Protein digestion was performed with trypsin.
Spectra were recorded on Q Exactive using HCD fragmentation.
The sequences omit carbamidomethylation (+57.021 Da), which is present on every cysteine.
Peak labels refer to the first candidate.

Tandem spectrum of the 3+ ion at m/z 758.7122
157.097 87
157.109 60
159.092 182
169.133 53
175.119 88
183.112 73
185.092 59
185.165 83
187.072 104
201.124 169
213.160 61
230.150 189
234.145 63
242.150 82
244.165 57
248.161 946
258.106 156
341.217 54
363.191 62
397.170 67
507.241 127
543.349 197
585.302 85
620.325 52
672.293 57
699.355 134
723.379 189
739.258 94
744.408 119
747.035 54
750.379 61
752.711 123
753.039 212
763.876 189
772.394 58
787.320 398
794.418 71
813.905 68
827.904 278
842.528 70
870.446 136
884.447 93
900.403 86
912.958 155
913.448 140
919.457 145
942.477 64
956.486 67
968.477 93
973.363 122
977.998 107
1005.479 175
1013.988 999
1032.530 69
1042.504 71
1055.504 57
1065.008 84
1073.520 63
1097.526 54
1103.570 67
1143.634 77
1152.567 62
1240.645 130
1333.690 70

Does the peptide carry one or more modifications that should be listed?
Modifications to report: none.

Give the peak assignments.
248.161: y2
363.191: y3
507.241: y5
620.325: y6
744.408: y13(2+)
672.293: b5
787.320: b6
900.403: b7
585.302: b9(2+)
699.355: b11(2+)
763.876: b12(2+)
827.904: b13(2+)
884.447: b14(2+)
912.958: b15(2+)
1013.988: b17(2+)
230.150: y2-18
1152.567: b9-17
1005.479: b17-17(2+)
1055.504: b18-18(2+)
752.711: p-18(3+)
753.039: p-17(3+)
242.150: QL internal
258.106: QE internal

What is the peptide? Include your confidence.
RQEEEDLLRVEEQLGSDTK
Estimated probability: 0.99

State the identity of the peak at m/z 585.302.
It is b9(2+) at m/z 585.302: the first 9 residues (RQEEEDLLR), charge 2+.